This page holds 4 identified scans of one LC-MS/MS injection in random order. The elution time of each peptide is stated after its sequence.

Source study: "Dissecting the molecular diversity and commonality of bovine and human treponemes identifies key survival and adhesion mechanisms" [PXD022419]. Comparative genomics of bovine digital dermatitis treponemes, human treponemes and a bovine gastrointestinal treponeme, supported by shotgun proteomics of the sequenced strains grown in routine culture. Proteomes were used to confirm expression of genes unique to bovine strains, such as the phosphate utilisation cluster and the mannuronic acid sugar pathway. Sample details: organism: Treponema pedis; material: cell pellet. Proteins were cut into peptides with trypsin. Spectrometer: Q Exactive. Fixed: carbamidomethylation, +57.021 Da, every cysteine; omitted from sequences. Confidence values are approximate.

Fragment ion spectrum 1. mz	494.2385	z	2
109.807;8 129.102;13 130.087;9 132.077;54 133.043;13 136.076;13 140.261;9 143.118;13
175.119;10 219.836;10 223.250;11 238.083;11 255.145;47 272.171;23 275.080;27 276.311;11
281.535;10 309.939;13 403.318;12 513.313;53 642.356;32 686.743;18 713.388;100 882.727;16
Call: NCAEGALPR
Confidence: high, 99%
Peak annotations:
109.807;8 [unknown] 129.102;13 [unknown] 130.087;9 [unknown] 132.077;54 [unknown] 133.043;13 [immonium C(cam)] 136.076;13 [unknown] 140.261;9 [unknown] 143.118;13 [unknown]
175.119;10 [y1] 219.836;10 [unknown] 223.250;11 [unknown] 238.083;11 [unknown] 255.145;47 [y2-NH3] 272.171;23 [y2] 275.080;27 [b2] 276.311;11 [unknown]
281.535;10 [unknown] 309.939;13 [unknown] 403.318;12 [unknown] 513.313;53 [y5] 642.356;32 [y6] 686.743;18 [unknown] 713.388;100 [y7] 882.727;16 [unknown]
RT: 23.2 min

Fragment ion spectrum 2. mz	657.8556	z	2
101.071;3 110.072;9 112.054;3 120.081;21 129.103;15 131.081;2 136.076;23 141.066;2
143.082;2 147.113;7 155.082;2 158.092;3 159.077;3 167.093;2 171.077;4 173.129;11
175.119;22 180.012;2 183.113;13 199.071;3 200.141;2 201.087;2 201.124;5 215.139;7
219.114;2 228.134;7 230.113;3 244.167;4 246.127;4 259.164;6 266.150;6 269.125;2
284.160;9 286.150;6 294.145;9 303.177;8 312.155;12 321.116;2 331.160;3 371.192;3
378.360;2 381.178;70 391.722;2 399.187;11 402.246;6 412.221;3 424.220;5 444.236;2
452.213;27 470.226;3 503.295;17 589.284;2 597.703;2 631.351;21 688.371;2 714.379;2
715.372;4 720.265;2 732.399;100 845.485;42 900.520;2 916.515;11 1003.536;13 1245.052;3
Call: [Gln->pyro-Glu]-QSISAITQTVQR
Confidence: high, 99%
Peak annotations:
101.071;3 [immonium Q] 110.072;9 [unknown] 112.054;3 [unknown] 120.081;21 [unknown] 129.103;15 [unknown] 131.081;2 [int. SA-CO] 136.076;23 [unknown] 141.066;2 [int. SA-H2O]
143.082;2 [unknown] 147.113;7 [unknown] 155.082;2 [unknown] 158.092;3 [y1-NH3] 159.077;3 [int. SA] 167.093;2 [unknown] 171.077;4 [a2] 173.129;11 [int. SI-CO]
175.119;22 [y1] 180.012;2 [unknown] 183.113;13 [int. SI-H2O] 199.071;3 [b2] 200.141;2 [int. VQ-CO] 201.087;2 [unknown] 201.124;5 [int. SI] 215.139;7 [int. IT]
219.114;2 [unknown] 228.134;7 [int. VQ] 230.113;3 [int. TQ] 244.167;4 [unknown] 246.127;4 [unknown] 259.164;6 [unknown] 266.150;6 [unknown] 269.125;2 [unknown]
284.160;9 [a3] 286.150;6 [y2-NH3] 294.145;9 [b3-H2O] 303.177;8 [y2] 312.155;12 [b3] 321.116;2 [unknown] 331.160;3 [int. TQT] 371.192;3 [a4]
378.360;2 [unknown] 381.178;70 [b4-H2O] 391.722;2 [unknown] 399.187;11 [b4] 402.246;6 [y3] 412.221;3 [unknown] 424.220;5 [unknown] 444.236;2 [unknown]
452.213;27 [b5-H2O] 470.226;3 [b5] 503.295;17 [y4] 589.284;2 [unknown] 597.703;2 [unknown] 631.351;21 [y5] 688.371;2 [unknown] 714.379;2 [unknown]
715.372;4 [y6-NH3] 720.265;2 [unknown] 732.399;100 [y6] 845.485;42 [y7] 900.520;2 [unknown] 916.515;11 [y8] 1003.536;13 [unknown] 1245.052;3 [unknown]
RT: 52.2 min

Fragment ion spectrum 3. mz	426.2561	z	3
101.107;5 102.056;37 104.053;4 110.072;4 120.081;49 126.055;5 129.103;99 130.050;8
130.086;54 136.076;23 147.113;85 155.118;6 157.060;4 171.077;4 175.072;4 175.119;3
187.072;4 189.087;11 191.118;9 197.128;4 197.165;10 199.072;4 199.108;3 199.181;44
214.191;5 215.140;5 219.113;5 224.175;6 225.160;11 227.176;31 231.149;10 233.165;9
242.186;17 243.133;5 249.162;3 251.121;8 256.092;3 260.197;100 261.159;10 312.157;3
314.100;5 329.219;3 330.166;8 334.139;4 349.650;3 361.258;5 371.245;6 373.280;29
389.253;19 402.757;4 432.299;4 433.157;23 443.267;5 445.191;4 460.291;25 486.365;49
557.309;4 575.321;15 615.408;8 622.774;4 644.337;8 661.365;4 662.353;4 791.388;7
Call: KLFADSELILK
Confidence: high, 99%
Peak annotations:
101.107;5 [a1] 102.056;37 [immonium E] 104.053;4 [unknown] 110.072;4 [unknown] 120.081;49 [immonium F] 126.055;5 [unknown] 129.103;99 [y1-H2O] 130.050;8 [unknown]
130.086;54 [y1-NH3] 136.076;23 [unknown] 147.113;85 [y1] 155.118;6 [unknown] 157.060;4 [unknown] 171.077;4 [unknown] 175.072;4 [unknown] 175.119;3 [unknown]
187.072;4 [int. AD] 189.087;11 [unknown] 191.118;9 [int. FA-CO] 197.128;4 [unknown] 197.165;10 [unknown] 199.072;4 [unknown] 199.108;3 [unknown] 199.181;44 [int. LI-CO]
214.191;5 [a2] 215.140;5 [int. EL-CO] 219.113;5 [int. FA] 224.175;6 [b2-H2O] 225.160;11 [b2-NH3] 227.176;31 [int. LI] 231.149;10 [unknown] 233.165;9 [int. LF-CO]
242.186;17 [b2] 243.133;5 [int. EL] 249.162;3 [unknown] 251.121;8 [unknown] 256.092;3 [unknown] 260.197;100 [y2] 261.159;10 [int. LF] 312.157;3 [int. SEL-H2O]
314.100;5 [unknown] 329.219;3 [unknown] 330.166;8 [int. SEL] 334.139;4 [int. FAD] 349.650;3 [unknown] 361.258;5 [a3] 371.245;6 [b3-H2O] 373.280;29 [y3]
389.253;19 [b3] 402.757;4 [unknown] 432.299;4 [a4] 433.157;23 [unknown] 443.267;5 [b4-NH3] 445.191;4 [int. DSEL] 460.291;25 [b4] 486.365;49 [y4]
557.309;4 [b5-H2O] 575.321;15 [b5] 615.408;8 [y5] 622.774;4 [unknown] 644.337;8 [b6-H2O] 661.365;4 [unknown] 662.353;4 [b6] 791.388;7 [b7]
RT: 49.1 min

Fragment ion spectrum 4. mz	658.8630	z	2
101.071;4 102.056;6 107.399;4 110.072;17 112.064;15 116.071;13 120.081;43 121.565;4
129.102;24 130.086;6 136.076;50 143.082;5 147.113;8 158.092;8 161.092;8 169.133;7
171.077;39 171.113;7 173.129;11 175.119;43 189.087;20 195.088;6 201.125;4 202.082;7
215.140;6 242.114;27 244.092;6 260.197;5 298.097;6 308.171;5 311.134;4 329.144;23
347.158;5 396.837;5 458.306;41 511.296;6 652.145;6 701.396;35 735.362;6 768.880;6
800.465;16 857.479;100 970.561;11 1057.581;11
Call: STASIGVGADIGIR
Confidence: high, 99%
Peak annotations:
101.071;4 [unknown] 102.056;6 [unknown] 107.399;4 [unknown] 110.072;17 [unknown] 112.064;15 [unknown] 116.071;13 [unknown] 120.081;43 [unknown] 121.565;4 [unknown]
129.102;24 [unknown] 130.086;6 [unknown] 136.076;50 [unknown] 143.082;5 [unknown] 147.113;8 [unknown] 158.092;8 [y1-NH3] 161.092;8 [a2] 169.133;7 [unknown]
171.077;39 [b2-H2O] 171.113;7 [int. IG] 173.129;11 [int. SI-CO] 175.119;43 [y1] 189.087;20 [b2] 195.088;6 [unknown] 201.125;4 [int. SI] 202.082;7 [unknown]
215.140;6 [unknown] 242.114;27 [b3-H2O] 244.092;6 [int. GAD] 260.197;5 [unknown] 298.097;6 [unknown] 308.171;5 [unknown] 311.134;4 [unknown] 329.144;23 [b4-H2O]
347.158;5 [b4] 396.837;5 [unknown] 458.306;41 [y4] 511.296;6 [unknown] 652.145;6 [unknown] 701.396;35 [y7] 735.362;6 [unknown] 768.880;6 [unknown]
800.465;16 [y8] 857.479;100 [y9] 970.561;11 [y10] 1057.581;11 [y11]
RT: 44.0 min